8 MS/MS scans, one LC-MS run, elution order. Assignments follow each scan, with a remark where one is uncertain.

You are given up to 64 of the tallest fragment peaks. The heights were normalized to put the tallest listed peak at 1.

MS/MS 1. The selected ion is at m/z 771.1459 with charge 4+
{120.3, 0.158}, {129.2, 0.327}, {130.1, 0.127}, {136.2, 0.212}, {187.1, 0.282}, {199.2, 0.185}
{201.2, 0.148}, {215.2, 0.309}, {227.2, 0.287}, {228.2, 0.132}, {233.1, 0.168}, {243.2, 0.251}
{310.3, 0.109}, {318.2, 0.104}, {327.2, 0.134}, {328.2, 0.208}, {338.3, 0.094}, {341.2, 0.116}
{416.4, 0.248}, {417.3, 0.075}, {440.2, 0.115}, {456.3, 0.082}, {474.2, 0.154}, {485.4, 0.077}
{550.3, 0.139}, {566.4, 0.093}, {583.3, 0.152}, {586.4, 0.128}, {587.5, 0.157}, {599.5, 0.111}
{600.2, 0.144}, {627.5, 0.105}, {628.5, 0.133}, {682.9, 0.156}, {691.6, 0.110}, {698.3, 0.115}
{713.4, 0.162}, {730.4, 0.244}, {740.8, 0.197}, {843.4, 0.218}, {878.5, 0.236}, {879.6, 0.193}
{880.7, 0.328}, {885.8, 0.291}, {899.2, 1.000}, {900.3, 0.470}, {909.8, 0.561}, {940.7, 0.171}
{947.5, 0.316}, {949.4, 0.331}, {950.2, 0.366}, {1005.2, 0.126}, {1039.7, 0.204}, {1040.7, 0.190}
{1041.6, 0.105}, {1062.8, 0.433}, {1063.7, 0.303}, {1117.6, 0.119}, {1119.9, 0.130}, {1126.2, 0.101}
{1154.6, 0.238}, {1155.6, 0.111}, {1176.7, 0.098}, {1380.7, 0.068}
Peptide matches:
- QQPTQFINPETPGYVGFAN[Deamidated]LPNQVHRK (very low, 20%)
- QQPTQFINPETPGYVGFANLPN[Deamidated]QVHRK (very low, 15%)
- QQPTQFINPETPGYVGFANLPNQ[Deamidated]VHRK (very low, 15%)
- QQPTQFIN[Deamidated]PETPGYVGFANLPNQVHRK (very low, 10%)
The fragments leave the site open.
Observed mass: 3080.554 Da
Explained peaks for the first candidate: y(3) 440.2 | y(7) 878.5 | y(16)++ 899.2 | y(16)+++ 600.2 | y(17)++ 950.2 | y(19)++ 1062.8 | y(21)++ 1176.7 | b(5) 583.3 | b(6) 730.4 | b(7) 843.4 | y(1)-H2O 129.2 | b(6)-NH3 713.4 | y(12)++ or b(12)++ 691.6 | F immonium 120.3 | Y immonium 136.2

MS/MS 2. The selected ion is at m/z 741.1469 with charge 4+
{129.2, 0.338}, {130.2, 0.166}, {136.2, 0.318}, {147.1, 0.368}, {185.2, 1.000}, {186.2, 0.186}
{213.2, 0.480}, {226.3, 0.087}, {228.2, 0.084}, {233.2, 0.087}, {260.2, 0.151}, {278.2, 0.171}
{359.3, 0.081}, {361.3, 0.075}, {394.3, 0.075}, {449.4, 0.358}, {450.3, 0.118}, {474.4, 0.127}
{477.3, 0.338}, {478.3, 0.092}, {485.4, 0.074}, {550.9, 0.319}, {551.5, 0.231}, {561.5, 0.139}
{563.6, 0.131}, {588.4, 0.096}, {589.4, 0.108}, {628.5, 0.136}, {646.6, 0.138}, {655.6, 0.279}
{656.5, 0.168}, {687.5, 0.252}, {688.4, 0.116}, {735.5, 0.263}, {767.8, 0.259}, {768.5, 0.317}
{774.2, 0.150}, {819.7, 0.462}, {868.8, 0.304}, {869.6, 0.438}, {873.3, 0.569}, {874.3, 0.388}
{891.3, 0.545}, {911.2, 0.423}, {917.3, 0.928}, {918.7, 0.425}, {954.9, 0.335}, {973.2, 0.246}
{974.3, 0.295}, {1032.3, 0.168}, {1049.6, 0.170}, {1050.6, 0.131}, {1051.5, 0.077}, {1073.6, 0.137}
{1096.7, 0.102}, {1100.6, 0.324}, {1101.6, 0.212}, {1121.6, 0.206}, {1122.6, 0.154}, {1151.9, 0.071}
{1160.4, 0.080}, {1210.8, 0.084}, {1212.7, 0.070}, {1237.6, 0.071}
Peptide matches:
- VLEDGKQQVQVVGLQEHLVNSADDVIK with an M+1 precursor (medium, 80%)
Observed mass: 2960.558 Da (M+1 peak)
Explained peaks: y(1) 147.1 | y(2) 260.2 | y(3) 359.3 | y(4) 474.4 | y(5) 589.4 | y(10) 1073.6 | y(11) 1210.8 | y(15)++ 819.7 | y(16)++ 868.8 | y(17)++ 918.7 | y(18)+++ 655.6 | y(19)++ 1032.3 | y(21)++ 1160.4 | y(26)+++ 954.9 | b(2) 213.2 | b(10)++ 563.6 | y(1)-H2O 129.2 | y(21)-NH3++ 1151.9 | a(2) 185.2 | b(21)+++ or y(21)-H2O+++ 767.8

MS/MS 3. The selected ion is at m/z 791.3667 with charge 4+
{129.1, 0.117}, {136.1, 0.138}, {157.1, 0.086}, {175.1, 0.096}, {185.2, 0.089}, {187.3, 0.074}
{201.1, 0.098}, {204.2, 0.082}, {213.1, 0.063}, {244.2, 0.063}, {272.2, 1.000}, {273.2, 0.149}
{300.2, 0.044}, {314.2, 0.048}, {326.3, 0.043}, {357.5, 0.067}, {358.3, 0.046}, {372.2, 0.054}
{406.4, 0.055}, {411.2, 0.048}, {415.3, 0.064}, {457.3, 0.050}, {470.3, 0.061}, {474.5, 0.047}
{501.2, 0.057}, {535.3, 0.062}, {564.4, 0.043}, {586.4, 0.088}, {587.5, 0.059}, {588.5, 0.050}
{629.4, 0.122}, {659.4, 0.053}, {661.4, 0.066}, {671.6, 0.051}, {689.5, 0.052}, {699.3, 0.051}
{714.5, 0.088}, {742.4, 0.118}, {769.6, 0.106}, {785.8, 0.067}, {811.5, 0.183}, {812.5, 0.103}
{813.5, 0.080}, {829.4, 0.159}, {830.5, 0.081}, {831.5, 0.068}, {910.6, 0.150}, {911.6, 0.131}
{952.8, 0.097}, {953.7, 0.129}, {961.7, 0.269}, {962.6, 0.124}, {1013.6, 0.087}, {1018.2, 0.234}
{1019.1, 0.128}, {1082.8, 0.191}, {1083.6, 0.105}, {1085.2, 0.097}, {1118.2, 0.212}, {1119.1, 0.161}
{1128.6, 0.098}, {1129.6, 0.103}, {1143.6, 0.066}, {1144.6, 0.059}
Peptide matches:
- AYHEQLSVAEITNACFEPANQM[+15.9949]VKCD[-18.0106]PR (very low, 30%)
Observed mass: 3161.438 Da
Explained peaks: y(1) 175.1 | y(2) 272.2 | y(3)++ 185.2 | y(6) 699.3 | y(17)++ 961.7 | y(18)++ 1018.2 | y(19)++ 1082.8 | y(20)++ 1118.2 | b(3) 372.2 | b(4) 501.2 | b(5) 629.4 | b(6) 742.4 | b(7) 829.4 | b(7)++ 415.3 | b(10) 1128.6 | y(1)-H2O 157.1 | b(7)-H2O 811.5 | Y immonium 136.1 | b(7)-H2O isotope 812.5 | b(7) isotope 830.5

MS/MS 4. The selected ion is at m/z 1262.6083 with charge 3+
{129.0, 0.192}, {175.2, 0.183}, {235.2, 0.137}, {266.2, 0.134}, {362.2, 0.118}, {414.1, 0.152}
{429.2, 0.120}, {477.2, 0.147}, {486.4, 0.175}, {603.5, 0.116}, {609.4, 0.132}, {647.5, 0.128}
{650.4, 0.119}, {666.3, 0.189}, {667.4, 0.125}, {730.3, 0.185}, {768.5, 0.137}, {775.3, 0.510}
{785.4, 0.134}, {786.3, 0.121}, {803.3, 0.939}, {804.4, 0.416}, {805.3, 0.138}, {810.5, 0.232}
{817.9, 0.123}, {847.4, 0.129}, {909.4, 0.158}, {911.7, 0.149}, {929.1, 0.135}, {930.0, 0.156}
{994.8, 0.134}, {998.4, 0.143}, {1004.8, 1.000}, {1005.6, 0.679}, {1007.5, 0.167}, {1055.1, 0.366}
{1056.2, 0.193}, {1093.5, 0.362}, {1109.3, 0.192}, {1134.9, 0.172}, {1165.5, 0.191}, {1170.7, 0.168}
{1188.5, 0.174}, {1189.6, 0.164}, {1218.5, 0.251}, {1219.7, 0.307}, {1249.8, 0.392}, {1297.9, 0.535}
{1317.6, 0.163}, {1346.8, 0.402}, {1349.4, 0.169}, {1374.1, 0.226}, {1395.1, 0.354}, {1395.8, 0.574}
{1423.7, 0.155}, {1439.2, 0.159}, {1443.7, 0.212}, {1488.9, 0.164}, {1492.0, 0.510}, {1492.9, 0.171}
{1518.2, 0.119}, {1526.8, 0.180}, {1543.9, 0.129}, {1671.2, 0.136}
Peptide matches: no reliable match
Observed mass: 3784.803 Da

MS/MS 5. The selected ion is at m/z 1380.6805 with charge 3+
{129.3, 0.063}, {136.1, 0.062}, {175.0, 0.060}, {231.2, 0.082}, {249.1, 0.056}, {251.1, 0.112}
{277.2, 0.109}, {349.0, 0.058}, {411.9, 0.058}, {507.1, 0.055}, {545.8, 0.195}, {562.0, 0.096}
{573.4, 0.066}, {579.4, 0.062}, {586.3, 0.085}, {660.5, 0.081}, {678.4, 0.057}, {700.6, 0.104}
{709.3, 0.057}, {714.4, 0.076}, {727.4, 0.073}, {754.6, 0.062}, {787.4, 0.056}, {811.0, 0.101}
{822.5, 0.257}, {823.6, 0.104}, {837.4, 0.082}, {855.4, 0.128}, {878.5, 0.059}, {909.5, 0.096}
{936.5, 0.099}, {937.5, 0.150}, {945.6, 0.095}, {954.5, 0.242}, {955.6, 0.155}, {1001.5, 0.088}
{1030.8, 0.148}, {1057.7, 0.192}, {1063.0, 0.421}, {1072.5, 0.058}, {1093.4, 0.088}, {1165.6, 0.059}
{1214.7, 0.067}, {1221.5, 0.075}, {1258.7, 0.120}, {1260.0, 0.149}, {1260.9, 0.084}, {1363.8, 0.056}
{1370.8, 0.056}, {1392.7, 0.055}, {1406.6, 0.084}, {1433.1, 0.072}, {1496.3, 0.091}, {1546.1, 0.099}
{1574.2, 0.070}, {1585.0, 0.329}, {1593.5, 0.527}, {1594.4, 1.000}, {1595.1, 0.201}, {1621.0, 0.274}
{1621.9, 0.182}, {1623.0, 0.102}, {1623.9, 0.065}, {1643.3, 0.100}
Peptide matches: no confident match
Observed mass: 4139.020 Da

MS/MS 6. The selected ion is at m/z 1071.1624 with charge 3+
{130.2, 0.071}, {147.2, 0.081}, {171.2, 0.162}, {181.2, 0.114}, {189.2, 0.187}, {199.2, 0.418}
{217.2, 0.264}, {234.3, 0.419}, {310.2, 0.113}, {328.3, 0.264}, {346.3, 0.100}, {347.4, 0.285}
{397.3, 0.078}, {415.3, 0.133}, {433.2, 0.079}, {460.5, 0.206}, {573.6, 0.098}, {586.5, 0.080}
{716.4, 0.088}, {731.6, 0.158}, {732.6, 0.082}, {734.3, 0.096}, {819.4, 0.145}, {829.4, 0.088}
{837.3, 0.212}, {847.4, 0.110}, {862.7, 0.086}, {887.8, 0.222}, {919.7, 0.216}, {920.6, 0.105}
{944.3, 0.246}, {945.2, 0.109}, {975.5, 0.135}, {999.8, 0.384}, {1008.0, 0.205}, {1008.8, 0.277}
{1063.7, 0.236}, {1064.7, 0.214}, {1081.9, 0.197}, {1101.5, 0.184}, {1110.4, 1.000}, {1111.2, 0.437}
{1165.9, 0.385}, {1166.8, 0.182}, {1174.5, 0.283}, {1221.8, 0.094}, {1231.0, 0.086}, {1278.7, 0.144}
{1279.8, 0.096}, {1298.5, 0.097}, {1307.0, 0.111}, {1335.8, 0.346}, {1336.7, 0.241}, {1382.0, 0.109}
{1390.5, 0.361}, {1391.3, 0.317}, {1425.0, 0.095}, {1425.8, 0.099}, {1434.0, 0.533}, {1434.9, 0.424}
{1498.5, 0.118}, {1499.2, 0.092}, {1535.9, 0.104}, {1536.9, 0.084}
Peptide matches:
- ESESCDCLQGFQLTH[+15.9949]S[-18.0106]LGGGTGSGMGTLLISK (low, 40%)
Observed mass: 3210.465 Da
Explained peaks: y(1) 147.2 | y(2) 234.3 | y(3) 347.4 | y(5) 573.6 | y(7) 731.6 | y(8) 862.7 | y(9) 919.7 | y(11) 1063.7 | y(13) 1221.8 | y(14) 1278.7 | y(15) 1335.8 | y(28)++ 1390.5 | y(29)++ 1434.0 | y(30)++ 1498.5 | b(2) 217.2 | b(3) 346.3 | b(4) 433.2 | y(1)-NH3 130.2 | b(2)-H2O 199.2 | b(3)-H2O 328.3 | b(4)-H2O 415.3 | a(2) 189.2 | y(4) or y(9)++ 460.5 | y(29)-H2O++ or b(29)-NH3++ 1425.0 | y(7) isotope 732.6 | y(9) isotope 920.6 | y(14) isotope 1279.8 | y(15) isotope 1336.7

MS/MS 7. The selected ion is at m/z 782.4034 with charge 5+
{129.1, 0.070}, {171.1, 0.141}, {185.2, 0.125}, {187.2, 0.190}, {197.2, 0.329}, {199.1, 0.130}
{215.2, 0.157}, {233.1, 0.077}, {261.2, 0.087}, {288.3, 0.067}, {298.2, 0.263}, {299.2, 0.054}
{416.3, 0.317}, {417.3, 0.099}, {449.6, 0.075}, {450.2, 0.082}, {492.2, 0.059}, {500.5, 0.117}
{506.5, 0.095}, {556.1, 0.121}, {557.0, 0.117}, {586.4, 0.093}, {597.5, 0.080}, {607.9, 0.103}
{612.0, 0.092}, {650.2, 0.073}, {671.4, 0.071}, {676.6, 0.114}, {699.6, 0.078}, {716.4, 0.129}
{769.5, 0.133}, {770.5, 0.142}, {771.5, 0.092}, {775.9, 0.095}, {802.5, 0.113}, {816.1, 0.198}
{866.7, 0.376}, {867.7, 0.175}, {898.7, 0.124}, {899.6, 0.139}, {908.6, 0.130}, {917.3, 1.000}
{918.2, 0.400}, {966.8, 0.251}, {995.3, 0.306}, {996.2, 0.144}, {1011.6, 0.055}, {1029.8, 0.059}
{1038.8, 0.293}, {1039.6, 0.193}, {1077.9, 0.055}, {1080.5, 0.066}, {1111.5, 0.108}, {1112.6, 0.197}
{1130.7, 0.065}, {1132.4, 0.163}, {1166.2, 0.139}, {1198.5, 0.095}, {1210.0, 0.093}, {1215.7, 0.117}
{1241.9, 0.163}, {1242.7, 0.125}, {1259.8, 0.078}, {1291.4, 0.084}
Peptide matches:
- LTTPTYGDLNHLVSATM[+15.9949]SGVTTCLRFPGQLNADLRK with an M+1 precursor (medium, 80%)
- LTTPTYGDLNHLVSATM[+15.9949]SGVTTCLRFPGQ[+0.9840]LNADLRK (very low, 5%)
Either deamidation, or the instrument picked a heavier isotope.
Observed mass: 3906.981 Da (M+1 peak)
Explained peaks for the first candidate: y(3) 416.3 | y(6) 716.4 | y(10) 1111.5 | y(14)++ 816.1 | y(15)++ 866.7 | y(16)++ 917.3 | y(17)++ 966.8 | y(18)++ 995.3 | y(19)++ 1038.8 | y(23)++ 1241.9 | y(24)++ 1291.4 | y(30)+++ 1077.9 | b(2) 215.2 | y(1)-H2O 129.1 | b(2)-H2O 197.2 | b(3)-H2O 298.2 | a(2) 187.2 | a(3) 288.3 | y(3) isotope 417.3

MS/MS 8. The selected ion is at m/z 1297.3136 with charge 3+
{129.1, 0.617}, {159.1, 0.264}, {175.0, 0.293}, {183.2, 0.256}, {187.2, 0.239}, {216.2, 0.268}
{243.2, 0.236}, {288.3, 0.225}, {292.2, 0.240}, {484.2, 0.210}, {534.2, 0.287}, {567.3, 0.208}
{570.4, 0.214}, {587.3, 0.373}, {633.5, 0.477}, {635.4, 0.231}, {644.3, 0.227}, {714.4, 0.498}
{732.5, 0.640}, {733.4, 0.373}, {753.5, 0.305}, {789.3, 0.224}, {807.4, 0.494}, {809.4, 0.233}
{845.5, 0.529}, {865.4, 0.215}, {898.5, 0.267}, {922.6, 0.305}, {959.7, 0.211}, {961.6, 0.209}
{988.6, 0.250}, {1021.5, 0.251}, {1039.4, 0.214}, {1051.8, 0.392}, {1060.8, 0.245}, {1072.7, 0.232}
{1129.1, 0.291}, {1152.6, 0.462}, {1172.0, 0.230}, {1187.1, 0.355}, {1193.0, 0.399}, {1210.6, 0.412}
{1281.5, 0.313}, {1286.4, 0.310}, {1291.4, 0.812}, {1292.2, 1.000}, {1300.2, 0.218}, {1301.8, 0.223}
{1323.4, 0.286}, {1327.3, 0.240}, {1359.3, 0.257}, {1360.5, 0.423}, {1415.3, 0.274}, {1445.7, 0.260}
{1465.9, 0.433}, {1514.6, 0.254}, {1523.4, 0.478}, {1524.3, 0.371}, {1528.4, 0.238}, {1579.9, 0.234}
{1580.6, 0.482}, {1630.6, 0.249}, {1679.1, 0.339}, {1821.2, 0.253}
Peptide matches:
- KYLEVVLNTLQQASQ[Deamidated]AQVDKSDYDMVDYLNELR (very low, 25%)
- KYLEVVLNTLQQASQAQVDKSDYDMVDYLNELR with an M+1 precursor (very low, 20%)
- KYLEVVLNTLQQASQAQ[Deamidated]VDKSDYDMVDYLNELR (very low, 20%)
- KYLEVVLNTLQQ[Deamidated]ASQAQVDKSDYDMVDYLNELR (very low, 20%)
Organism: Homo sapiens | Observed mass: 3888.919 Da
Explained peaks for the first candidate: y(2) 288.3 | y(5) 644.3 | y(6) 807.4 | y(7) 922.6 | y(8) 1021.5 | y(9) 1152.6 | y(17)++ 1051.8 | y(23)++ 1359.3 | y(25)++ 1465.9 | y(26)++ 1523.4 | y(27)++ 1579.9 | y(29)++ 1679.1 | b(2) 292.2 | b(4) 534.2 | b(5) 633.5 | b(6) 732.5 | b(7) 845.5 | b(8) 959.7 | b(9) 1060.8 | b(10)++ 587.3 | b(11) 1301.8 | b(20)+++ 753.5 | b(6)-H2O 714.4 | p-H2O+++ 1291.4 | b(6) isotope 733.4

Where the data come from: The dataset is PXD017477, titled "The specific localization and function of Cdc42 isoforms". The sample was obtained from Homo sapiens. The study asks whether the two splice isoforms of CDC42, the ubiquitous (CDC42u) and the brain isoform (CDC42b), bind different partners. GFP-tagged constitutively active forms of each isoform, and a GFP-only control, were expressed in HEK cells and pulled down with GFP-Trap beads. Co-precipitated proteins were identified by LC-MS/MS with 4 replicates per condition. Recorded for this sample: strain: HEK; material: cell lysate; extract: GFP-Trap immunoprecipitation, on-bead trypsin/LysC digest; time: 2 days after transfection. The peptides result from digestion with trypsin. Instrument used: Orbitrap Fusion. Fragmentation used: HCD. Fragment m/z values are accurate only to about 0.5.